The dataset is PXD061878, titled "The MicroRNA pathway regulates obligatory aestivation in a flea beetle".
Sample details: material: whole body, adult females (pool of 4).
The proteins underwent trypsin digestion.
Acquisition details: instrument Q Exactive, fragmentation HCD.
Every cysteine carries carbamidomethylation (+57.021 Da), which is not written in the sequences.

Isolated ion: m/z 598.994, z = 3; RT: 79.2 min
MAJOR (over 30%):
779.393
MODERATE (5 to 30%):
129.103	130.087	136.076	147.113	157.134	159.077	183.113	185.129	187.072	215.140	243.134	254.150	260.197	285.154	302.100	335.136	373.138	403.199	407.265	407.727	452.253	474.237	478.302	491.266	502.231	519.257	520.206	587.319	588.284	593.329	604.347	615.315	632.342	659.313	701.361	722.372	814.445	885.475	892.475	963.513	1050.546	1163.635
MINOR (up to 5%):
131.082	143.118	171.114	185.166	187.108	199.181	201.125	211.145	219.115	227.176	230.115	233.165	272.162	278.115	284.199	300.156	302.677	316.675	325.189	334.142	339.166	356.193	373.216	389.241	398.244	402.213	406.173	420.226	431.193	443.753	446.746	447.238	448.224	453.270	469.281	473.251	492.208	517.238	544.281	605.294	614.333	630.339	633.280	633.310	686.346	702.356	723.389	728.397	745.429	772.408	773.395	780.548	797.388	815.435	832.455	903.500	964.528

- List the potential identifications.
  LAYNGILSALGEDAFLK
ID confidence: 0.99
Other possibilities: none close

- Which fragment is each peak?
  147.113	y1 +K
260.197	y2 +L
407.265	y3 +F
478.302	y4 +A
593.329	y5 +D
722.372	y6 +E
779.393	y7 +G
892.475	y8 +L
446.746	y8++
963.513	y9 +A
1050.546	y10 +S
1163.635	y11 +L
185.129	b2 +LA
519.257	b5 +YNG
632.342	b6 +I
745.429	b7 +L
832.455	b8 +S
903.500	b9 +A
129.103	y1-H2O
130.087	y1-NH3
473.251	y9-H2O++
502.231	b5-NH3
614.333	b6-H2O
615.315	b6-NH3
728.397	b7-NH3
814.445	b8-H2O
815.435	b8-NH3
885.475	b9-H2O
157.134	a2
604.347	a6
131.082	int. SA-CO
143.118	int. GI-CO
159.077	int. SA
171.114	int. GI
183.113	int. LS-H2O
187.072	int. GE
199.181	int. IL-CO
201.125	int. LS
227.176	int. IL
254.150	int. LSA-H2O
272.162	int. LSA
278.115	int. YN
284.199	int. GIL
285.154	int. NGI
300.156	int. LGE
302.100	int. GED
334.142	int. DAF
335.136	int. YNG
373.138	int. GEDA
406.173	int. AYNG
136.076	imm(Y)

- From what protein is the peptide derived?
  Scavenger receptor class B member 1 (PSYICH_LOCUS8314, A0A9P0CXF2), residues 213 to 229.

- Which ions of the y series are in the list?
  y1, y2, y3, y4, y5, y6, y7, y8, y9, y10 and y11.

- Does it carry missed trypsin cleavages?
  No site was missed.